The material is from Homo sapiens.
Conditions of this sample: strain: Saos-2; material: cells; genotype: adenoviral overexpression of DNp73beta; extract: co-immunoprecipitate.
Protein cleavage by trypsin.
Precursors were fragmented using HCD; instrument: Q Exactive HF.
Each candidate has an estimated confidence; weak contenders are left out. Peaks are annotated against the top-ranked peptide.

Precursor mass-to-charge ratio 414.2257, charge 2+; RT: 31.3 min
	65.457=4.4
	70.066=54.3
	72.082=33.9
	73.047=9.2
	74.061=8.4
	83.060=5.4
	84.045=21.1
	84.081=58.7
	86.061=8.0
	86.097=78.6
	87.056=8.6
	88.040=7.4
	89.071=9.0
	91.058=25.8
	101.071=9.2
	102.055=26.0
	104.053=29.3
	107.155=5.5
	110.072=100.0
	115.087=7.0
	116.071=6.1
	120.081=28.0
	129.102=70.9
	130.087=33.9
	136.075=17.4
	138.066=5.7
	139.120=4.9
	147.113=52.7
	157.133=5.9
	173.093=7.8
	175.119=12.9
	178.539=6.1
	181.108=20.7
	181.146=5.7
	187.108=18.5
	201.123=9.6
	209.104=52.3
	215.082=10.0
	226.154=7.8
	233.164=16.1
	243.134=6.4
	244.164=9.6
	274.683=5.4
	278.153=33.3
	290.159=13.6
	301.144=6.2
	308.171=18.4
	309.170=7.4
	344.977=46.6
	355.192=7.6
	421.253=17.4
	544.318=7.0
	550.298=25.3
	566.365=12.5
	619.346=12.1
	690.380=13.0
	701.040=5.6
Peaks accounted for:
- y1, 147.113
- y2, 278.153
- y5, 619.346
- y6, 690.380
- b2, 209.104
- b3, 308.171
- b4, 421.253
- b5, 550.298
- y1-H2O, 129.102
- y1-NH3, 130.087
- b3-H2O, 290.159
- a2, 181.108
- int(LE), 243.134
- imm(V), 72.082
- imm(E-H2O), 84.045
- imm(K-NH3), 84.081
- imm(L/I), 86.097
- imm(E), 102.055
- imm(M), 104.053
- imm(H), 110.072
Best hit: HAVLEMK
Conf.: 0.99
Calculated mass: 826.4371 Da | Explained intensity: 62% | Bonds covered: 6 of 6 | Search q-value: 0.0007 | Protein match: Heterogeneous nuclear ribonucleoprotein U-like protein 1 (HNRNPUL1, Q9BUJ2) | Protein positions: 556-562 | Organism: Homo sapiens | Measured neutral mass: 826.437 Da | Cleavage: one end was not made by the enzyme